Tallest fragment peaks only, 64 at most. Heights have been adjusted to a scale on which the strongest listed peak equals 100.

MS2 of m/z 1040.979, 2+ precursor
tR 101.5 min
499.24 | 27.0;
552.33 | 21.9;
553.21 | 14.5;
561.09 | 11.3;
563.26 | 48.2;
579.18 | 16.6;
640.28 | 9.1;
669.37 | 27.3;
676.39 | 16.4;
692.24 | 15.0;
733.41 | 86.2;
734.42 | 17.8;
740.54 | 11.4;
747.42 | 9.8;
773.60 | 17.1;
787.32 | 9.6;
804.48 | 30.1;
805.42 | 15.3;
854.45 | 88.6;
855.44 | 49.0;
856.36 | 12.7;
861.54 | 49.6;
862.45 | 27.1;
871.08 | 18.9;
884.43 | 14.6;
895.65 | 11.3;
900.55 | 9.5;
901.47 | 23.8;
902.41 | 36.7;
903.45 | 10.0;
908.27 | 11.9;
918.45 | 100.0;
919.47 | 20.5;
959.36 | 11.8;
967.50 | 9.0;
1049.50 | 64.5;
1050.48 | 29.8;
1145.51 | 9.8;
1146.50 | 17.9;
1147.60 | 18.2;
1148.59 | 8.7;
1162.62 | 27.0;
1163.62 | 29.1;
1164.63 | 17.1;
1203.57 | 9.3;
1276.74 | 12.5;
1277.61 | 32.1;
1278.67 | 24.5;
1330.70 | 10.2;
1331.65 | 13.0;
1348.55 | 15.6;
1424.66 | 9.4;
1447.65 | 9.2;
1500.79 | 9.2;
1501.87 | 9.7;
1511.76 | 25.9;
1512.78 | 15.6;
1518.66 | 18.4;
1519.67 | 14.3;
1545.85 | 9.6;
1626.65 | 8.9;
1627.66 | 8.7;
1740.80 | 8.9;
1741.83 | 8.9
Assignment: QVINDSM(ox)DIMGGAGISM(ox)GPR
Confidence in the match: secure
Modified residues: oxidation on M7 and oxidation on M17 | Calculated mass: 2079.9387 Da | Share of listed intensity explained: 69% | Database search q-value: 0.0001 | Protein: Acyl-coenzyme A dehydrogenase (Bd2174, Q6ML47) | Location: 470-489 | Species: Bdellovibrio bacteriovorus | Residues the ladder does not order: Q1-I3, S16-R20
Identified fragments:
499.24 | 27.0 (unassigned);
552.33 | 21.9 (b5-H2O);
553.21 | 14.5 (unassigned);
561.09 | 11.3 (unassigned);
563.26 | 48.2 (y5);
579.18 | 16.6 (unassigned);
640.28 | 9.1 (b6-NH3);
669.37 | 27.3 (unassigned);
676.39 | 16.4 (y6);
692.24 | 15.0 (unassigned);
733.41 | 86.2 (y7);
734.42 | 17.8 (y7 M+1);
740.54 | 11.4 (unassigned);
747.42 | 9.8 (unassigned);
773.60 | 17.1 (unassigned);
787.32 | 9.6 (b7-NH3);
804.48 | 30.1 (y8);
805.42 | 15.3 (y8 M+1);
854.45 | 88.6 (unassigned);
855.44 | 49.0 (unassigned);
856.36 | 12.7 (unassigned);
861.54 | 49.6 (y9);
862.45 | 27.1 (y9 M+1);
871.08 | 18.9 (y17++);
884.43 | 14.6 (unassigned);
895.65 | 11.3 (unassigned);
900.55 | 9.5 (unassigned);
901.47 | 23.8 (b8-H2O or y10-NH3);
902.41 | 36.7 (b8-NH3);
903.45 | 10.0 (b8-NH3 M+1);
908.27 | 11.9 (unassigned);
918.45 | 100.0 (y10);
919.47 | 20.5 (b8);
959.36 | 11.8 (unassigned);
967.50 | 9.0 (unassigned);
1049.50 | 64.5 (y11);
1050.48 | 29.8 (y11 M+1);
1145.51 | 9.8 (b10-H2O);
1146.50 | 17.9 (b10-NH3);
1147.60 | 18.2 (unassigned);
1148.59 | 8.7 (unassigned);
1162.62 | 27.0 (y12);
1163.62 | 29.1 (b10);
1164.63 | 17.1 (b10 M+1);
1203.57 | 9.3 (b11-NH3);
1276.74 | 12.5 (unassigned);
1277.61 | 32.1 (y13);
1278.67 | 24.5 (y13 M+1);
1330.70 | 10.2 (b13-H2O);
1331.65 | 13.0 (b13-NH3);
1348.55 | 15.6 (b13);
1424.66 | 9.4 (y14);
1447.65 | 9.2 (unassigned);
1500.79 | 9.2 (b15-H2O);
1501.87 | 9.7 (unassigned);
1511.76 | 25.9 (y15);
1512.78 | 15.6 (y15 M+1);
1518.66 | 18.4 (b15);
1519.67 | 14.3 (b15 M+1);
1545.85 | 9.6 (unassigned);
1626.65 | 8.9 (y16);
1627.66 | 8.7 (y16 M+1);
1740.80 | 8.9 (y17);
1741.83 | 8.9 (y17 M+1)

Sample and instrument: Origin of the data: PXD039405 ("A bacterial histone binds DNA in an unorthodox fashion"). Sample conditions: organism: Bdellovibrio bacteriovorus; material: cells; extract: sucrose gradient top fraction (soluble cytosolic proteins); method: LTQ Orbitrap Velos, CID, 120 min stepped gradient. Digestion protease: trypsin. The method of fragmentation was CID. Fragment tolerance: 0.5 m/z.